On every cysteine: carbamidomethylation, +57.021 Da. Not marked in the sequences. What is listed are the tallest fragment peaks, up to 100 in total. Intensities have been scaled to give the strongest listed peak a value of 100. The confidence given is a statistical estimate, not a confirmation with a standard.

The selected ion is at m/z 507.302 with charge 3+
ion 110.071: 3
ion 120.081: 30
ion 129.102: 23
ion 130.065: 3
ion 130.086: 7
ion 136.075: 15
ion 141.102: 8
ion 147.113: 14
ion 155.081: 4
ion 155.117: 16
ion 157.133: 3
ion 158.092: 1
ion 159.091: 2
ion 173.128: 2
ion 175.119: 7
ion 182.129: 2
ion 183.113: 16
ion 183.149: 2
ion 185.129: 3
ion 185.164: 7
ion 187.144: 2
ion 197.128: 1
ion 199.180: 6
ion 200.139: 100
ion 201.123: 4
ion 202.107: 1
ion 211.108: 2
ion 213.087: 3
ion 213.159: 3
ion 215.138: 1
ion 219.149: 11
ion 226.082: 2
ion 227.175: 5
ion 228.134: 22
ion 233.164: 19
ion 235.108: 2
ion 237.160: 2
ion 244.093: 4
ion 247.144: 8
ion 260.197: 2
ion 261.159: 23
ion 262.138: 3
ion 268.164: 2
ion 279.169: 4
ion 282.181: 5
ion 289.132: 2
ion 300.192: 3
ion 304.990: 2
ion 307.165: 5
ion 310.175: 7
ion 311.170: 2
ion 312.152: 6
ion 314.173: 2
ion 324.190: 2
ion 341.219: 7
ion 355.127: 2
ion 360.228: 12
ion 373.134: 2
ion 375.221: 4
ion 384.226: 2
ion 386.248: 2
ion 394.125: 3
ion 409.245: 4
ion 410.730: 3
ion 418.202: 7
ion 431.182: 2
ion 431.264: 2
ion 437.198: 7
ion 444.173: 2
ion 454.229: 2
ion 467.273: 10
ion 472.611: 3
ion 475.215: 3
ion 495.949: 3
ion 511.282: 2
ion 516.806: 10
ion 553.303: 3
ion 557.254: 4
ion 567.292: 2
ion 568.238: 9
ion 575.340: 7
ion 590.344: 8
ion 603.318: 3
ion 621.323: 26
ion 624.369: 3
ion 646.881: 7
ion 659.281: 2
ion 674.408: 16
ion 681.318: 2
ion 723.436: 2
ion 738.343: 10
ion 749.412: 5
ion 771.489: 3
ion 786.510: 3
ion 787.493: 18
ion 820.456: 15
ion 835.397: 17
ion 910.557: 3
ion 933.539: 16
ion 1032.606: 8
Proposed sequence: NILFVIAKPDVYK
Probability correct: 99%
Modifications: none | Elemental formula: C74H118N16O18 | Calculated monoisotopic mass: 1518.8810 Da | Bonds covered: 10 of 12 | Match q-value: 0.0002 | Neutral mass: 1518.884 Da
Marked peaks:
F immonium	120.081
y(1)-H2O	129.102
y(1)-NH3	130.086
Y immonium	136.075
y(1)	147.113
internal-IA-CO	157.133
internal-IA	185.129
internal-VI-CO	185.164
internal-IL-CO	199.180
a(2)	200.139
b(2)-NH3	211.108
internal-PD	213.087
internal-VI	213.159
internal-FV-CO	219.149
internal-IL	227.175
b(2)	228.134
internal-LF-CO	233.164
internal-FV	247.144
internal-LF	261.159
y(2)	310.175
y(5)²⁺	311.170
internal-PDV	312.152
b(3)-NH3	324.190
b(3)	341.219
internal-LFV	360.228
y(3)	409.245
y(7)²⁺	410.730
internal-FVIA	431.264
y(8)²⁺	467.273
internal-PDVY	475.215
y(9)²⁺	516.806
y(10)²⁺	590.344
y(5)-H2O	603.318
y(5)	621.323
y(11)²⁺	646.881
y(6)	749.412
y(7)	820.456
y(8)	933.539
y(9)	1032.606

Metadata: Cleaved with trypsin. Data were collected with HCD fragmentation on Q Exactive HF-X.